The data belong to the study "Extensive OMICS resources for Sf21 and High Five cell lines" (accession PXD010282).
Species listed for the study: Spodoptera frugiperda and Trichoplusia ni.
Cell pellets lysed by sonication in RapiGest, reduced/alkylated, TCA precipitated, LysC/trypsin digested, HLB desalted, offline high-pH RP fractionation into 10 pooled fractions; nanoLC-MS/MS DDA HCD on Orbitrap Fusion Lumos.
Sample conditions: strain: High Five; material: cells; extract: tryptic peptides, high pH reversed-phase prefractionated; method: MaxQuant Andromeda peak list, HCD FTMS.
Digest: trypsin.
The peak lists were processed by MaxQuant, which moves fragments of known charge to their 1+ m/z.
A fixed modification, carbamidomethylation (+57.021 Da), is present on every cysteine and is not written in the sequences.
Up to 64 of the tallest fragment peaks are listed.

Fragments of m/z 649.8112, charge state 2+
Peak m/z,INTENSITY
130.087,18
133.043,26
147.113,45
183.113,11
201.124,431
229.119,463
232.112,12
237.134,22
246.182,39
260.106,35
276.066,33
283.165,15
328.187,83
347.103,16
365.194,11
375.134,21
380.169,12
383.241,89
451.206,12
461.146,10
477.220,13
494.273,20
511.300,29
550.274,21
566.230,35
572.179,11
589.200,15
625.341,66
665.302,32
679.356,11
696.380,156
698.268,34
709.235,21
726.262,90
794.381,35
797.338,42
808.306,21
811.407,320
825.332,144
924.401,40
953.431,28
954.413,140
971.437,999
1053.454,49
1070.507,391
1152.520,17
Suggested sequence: DLVCDANQHVK - firm, 99%
PTMs: only the fixed ones | Molecular formula: C53H87N17O19S | Calculated monoisotopic mass: 1297.6085 Da | Backbone bonds with an ion: 9 of 10 | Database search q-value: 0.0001 | Neutral mass: 1297.608 Da | Order not fixed by the main ion series: D1-L2
Peak annotations: y8 at 971.437, b2 at 229.119, a2 at 201.124, y9 at 1070.507, y7 at 811.407, y6 at 696.380, y8-NH3 at 954.413, y3 at 383.241, b3 at 328.187, y5 at 625.341, y1 at 147.113, y2 at 246.182, VC internal at 260.106, y7-NH3 at 794.381, CD internal at 276.066, y4 at 511.300, y8-H2O at 953.431, immonium C(cam) at 133.043, HV internal at 237.134, VCD internal at 375.134, y4-NH3 at 494.273, y1-NH3 at 130.087, b10 at 1152.520, CDA internal at 347.103, y8-H2O²⁺ at 477.220, VC-CO internal at 232.112, NQH internal at 380.169, ANQH internal at 451.206, y6-NH3 at 679.356, QHV internal at 365.194, CDAN internal at 461.146